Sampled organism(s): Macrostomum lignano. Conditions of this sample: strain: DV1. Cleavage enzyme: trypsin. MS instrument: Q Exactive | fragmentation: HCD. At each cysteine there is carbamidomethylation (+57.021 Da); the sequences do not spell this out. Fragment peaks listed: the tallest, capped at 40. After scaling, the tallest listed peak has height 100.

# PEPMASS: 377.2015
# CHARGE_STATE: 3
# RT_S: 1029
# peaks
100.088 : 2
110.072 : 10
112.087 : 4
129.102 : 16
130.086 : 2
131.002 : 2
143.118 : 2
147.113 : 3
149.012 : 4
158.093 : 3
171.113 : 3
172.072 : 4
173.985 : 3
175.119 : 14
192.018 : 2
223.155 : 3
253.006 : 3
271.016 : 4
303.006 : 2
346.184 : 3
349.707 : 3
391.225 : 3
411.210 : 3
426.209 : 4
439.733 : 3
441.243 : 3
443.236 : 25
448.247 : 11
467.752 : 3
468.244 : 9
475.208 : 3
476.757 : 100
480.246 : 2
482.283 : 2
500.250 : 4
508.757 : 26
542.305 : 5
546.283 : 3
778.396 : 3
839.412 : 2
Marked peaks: imm R-NH3 = 112.087; a2 = 143.118; y1-NH3 = 158.093; b2 = 171.113; y1 = 175.119; y3 = 346.184; y6 2+ = 349.707; y4-NH3 = 426.209; y4 = 443.236; y8-CH4SO 2+ = 448.247; int(GNM(+15.99)R) = 475.208; y9-CH4SO 2+ = 476.757; y8 2+ = 480.246; y9 2+ = 508.757; y5 = 542.305
Top candidate: IGNM(+15.99)RVPGNR
Confidence: 99%
Modified residues: oxidation on M4; Formula: C45H80N18O14S; Monoisotopic mass: 1128.5822 Da; Precursor mass error: +0.4 ppm; Species: Macrostomum lignano